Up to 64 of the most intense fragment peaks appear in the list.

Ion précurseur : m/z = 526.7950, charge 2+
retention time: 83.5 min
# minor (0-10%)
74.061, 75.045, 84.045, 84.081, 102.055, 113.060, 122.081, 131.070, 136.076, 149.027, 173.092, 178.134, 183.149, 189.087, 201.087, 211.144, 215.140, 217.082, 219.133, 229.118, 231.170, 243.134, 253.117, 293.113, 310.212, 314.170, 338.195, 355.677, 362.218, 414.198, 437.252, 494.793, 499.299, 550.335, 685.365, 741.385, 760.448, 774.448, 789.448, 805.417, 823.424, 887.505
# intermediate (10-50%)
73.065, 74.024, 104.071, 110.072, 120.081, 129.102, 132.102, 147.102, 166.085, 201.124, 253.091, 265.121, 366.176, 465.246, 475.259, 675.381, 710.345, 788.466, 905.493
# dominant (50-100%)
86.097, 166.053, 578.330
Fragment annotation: 86.097 -> imm L/I, 102.055 -> y1-CH4SO, 110.072 -> imm H, 166.053 -> y1, 183.149 -> int(LP-CO), 201.124 -> y2-CH4SO, 211.144 -> int(LP), 229.118 -> int(DL), 253.091 -> b2, 265.121 -> y2, 310.212 -> int(VLP), 338.195 -> b6 2+, 366.176 -> b3, 437.252 -> a4, 465.246 -> b4, 475.259 -> y4, 494.793 -> prec-CH4SO 2+, 550.335 -> a5, 578.330 -> b5, 675.381 -> b6, 788.466 -> b7
Likeliest peptide: HDLVLPLVM[Oxidation]
How sure: very high, 99%
Elemental formula: C48H81N11O13S
Error: +1.8 ppm
Explained intensity: 56%
Backbone bonds with an ion: 7 of 8
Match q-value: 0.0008
Species: Homo sapiens
Order taken from the database: H1-D2

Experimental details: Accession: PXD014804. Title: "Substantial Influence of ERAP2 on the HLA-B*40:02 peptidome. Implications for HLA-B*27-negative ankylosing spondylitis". The sample is from Homo sapiens. The study asks how the aminopeptidase ERAP2 shapes the peptide repertoire presented by HLA-B*40:02, an MHC class I allele linked to ankylosing spondylitis. HLA-B*40:02-bound peptides from wild-type and CRISPR ERAP2-knockout C1R-B*40:02 transfectant cells were compared by label-free quantitative LC-MS/MS, with three independent preparations per cell line. The sample: strain: HMy2.C1R transfected with HLA-B*40:02; material: B lymphoblastoid cells; extract: HLA class I-bound peptides (W6/32 immunoaffinity, acid elution). Undigested sample; no protease applied. Spectra were acquired by HCD fragmentation; the instrument was Q Exactive.